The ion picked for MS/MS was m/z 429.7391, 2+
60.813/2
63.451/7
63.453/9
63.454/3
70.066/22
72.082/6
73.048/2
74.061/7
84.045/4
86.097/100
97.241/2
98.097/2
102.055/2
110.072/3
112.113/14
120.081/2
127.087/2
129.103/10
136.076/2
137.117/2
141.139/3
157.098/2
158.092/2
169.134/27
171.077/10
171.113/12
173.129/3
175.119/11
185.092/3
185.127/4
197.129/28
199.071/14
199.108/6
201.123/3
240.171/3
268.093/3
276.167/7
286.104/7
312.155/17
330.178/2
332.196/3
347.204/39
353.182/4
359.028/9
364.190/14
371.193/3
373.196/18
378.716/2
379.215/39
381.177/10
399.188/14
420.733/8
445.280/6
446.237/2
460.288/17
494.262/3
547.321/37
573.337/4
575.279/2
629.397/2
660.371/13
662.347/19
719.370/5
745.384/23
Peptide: (+26)-LGDSIATR, probability 0.90
Mods: an acetaldehyde adduct on the N-terminus
Calculated mass: 857.4607 Da
Backbone bonds with an ion: 7 of 7
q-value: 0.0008
From protein: transketolase (Tkt, Q9VHN7)
Protein positions: 315-322
Neutral mass: 857.464 Da
Fragment matches: imm. T (74.061) | imm. L/I (86.097) | a1 (112.113) | y1-NH3 (158.092) | a2 (169.134) | internal-SI-CO (173.129) | y1 (175.119) | internal-IA (185.127) | b2 (197.129) | internal-SI (201.123) | y2 (276.167) | b3 (312.155) | y3-NH3 (330.178) | y3 (347.204) | a4 (371.193) | b4-H2O (381.177) | b4 (399.188) | prec-H2O++ (420.733) | y4 (460.288) | b5-H2O (494.262) | y5 (547.321) | y6 (662.347) | y7 (719.370)

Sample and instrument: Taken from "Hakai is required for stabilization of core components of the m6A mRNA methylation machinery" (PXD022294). This sample is of Drosophila melanogaster origin. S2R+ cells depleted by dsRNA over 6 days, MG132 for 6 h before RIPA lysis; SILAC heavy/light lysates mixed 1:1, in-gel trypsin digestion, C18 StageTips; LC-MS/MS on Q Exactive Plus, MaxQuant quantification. Recorded for this sample: strain: S2R+; material: cells; silac mix: Hakai knockdown (heavy) vs lacZ control knockdown (light), forward. Protein digestion was performed with trypsin. Fragmentation: HCD; instrument: Q Exactive Plus.